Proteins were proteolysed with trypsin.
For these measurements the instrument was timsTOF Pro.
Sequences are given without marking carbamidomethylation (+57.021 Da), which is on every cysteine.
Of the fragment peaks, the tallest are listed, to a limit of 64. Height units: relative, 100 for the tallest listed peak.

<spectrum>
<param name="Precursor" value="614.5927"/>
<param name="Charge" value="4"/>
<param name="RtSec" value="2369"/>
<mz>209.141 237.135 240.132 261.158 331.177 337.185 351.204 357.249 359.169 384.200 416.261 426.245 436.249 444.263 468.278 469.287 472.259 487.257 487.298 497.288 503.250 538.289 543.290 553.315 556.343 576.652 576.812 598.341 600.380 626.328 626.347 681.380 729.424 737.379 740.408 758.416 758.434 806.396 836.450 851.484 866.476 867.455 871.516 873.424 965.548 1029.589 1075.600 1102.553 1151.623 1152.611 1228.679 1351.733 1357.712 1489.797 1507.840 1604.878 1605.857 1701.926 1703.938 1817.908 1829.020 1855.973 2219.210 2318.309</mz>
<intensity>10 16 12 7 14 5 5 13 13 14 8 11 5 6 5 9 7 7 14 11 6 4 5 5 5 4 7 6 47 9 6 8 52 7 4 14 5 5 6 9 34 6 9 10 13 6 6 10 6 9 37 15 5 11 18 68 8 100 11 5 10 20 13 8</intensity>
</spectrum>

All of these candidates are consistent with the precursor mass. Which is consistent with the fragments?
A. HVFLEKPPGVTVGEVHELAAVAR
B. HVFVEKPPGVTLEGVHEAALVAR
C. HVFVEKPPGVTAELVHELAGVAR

A fits best. Ion types: b and y; matched: 22 for A, 12 for B and 6 for C.

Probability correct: 99%
Ion assignments:
- 1701.926: y17
- 1604.878: y16
- 729.424: y7
- 600.380: y6
- 866.476: y8
- 1855.973: b17
- 1507.840: y15
- 237.135: b2
- 1351.733: y13
- 384.200: b3
- 487.298: y5
- 2219.210: y21
- 965.548: y9
- 426.245: b7++
- 497.288: b4
- 1489.797: y15-H2O
- 209.141: a2
- 851.484: b7
- 626.328: b5
- 681.380: b13++
- 416.261: y4
- 2318.309: y22
- 261.158: int FL
- 737.379: b14-NH3++
- 1151.623: y11
- 351.204: int PPGV
- 468.278: int LEKP
- 740.408: y21+++